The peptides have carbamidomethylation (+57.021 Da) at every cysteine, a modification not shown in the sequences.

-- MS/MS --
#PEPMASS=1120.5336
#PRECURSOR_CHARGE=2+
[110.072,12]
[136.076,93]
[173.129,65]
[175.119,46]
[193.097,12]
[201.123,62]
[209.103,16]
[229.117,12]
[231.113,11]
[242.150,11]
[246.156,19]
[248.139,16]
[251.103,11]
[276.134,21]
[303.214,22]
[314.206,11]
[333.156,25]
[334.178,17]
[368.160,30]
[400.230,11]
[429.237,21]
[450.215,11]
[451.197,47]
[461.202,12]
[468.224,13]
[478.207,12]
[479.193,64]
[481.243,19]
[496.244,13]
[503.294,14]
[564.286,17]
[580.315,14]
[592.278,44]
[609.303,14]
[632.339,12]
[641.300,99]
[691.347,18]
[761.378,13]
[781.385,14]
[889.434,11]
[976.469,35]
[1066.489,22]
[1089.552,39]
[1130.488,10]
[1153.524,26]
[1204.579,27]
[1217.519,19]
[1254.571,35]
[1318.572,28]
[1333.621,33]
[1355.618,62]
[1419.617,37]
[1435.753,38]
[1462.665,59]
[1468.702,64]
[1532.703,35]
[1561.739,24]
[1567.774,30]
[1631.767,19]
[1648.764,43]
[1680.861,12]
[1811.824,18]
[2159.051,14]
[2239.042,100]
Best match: QFGYLVLTTSGGIM(+15.99)DHEEAR
Confidence: 0.99
Competing matches: -
Chemical formula: C97H150N26O33S | Calculated monoisotopic mass: 2239.0579 Da | Error: -2.4 ppm | Explained intensity: 52% | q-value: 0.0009 | Protein: 40S ribosomal protein S15Aa (LOC118267106, A0A2H1VY86) | Residues: 97-116 | Taxon: Spodoptera frugiperda | Neutral mass: 2239.053 Da
Fragment assignments:
H immonium	110.07
Y immonium	136.08
y1	175.12
y2	246.16
a2	248.14
b2	276.13
b3	333.16
int(GYL)	334.18
int(FGY)	368.16
b4-H2O	478.21
b4-NH3	479.19
int(FGYL)	481.24
b5-NH3	592.28
b5	609.30
y5	641.30
b6-NH3	691.35
y10-CH4SO	1066.49
y10	1130.49
y11-CH4SO	1153.52
y11	1217.52
y12-CH4SO	1254.57
y12	1318.57
y13-CH4SO	1355.62
y13	1419.62
y14-CH4SO	1468.70
y14	1532.70
y15-CH4SO	1567.77
y15	1631.77
y16-CH4SO	1680.86
Likely also present: SILDYSVEEDLSQEEAEKR/2 at m/z 1120.53, with b2 201.12, y2 303.21, b3 314.21, b4 429.24, y4 503.29, y5 632.34, y6 761.38, y7 889.43, y8 976.47, y9 1089.55, y10 1204.58, y11 1333.62, y12 1462.67, y13 1561.74, y14 1648.76, y15 1811.82

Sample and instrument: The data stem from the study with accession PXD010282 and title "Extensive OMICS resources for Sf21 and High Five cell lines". Species listed for the study: Spodoptera frugiperda and Trichoplusia ni. Experimental condition: strain: Sf21; material: cells; extract: tryptic peptides, high pH reversed-phase prefractionated; method: MaxQuant Andromeda peak list, HCD FTMS. Proteolytic enzyme: trypsin. Processing: isotope clusters collapsed and converted to charge 1; other peaks left as measured.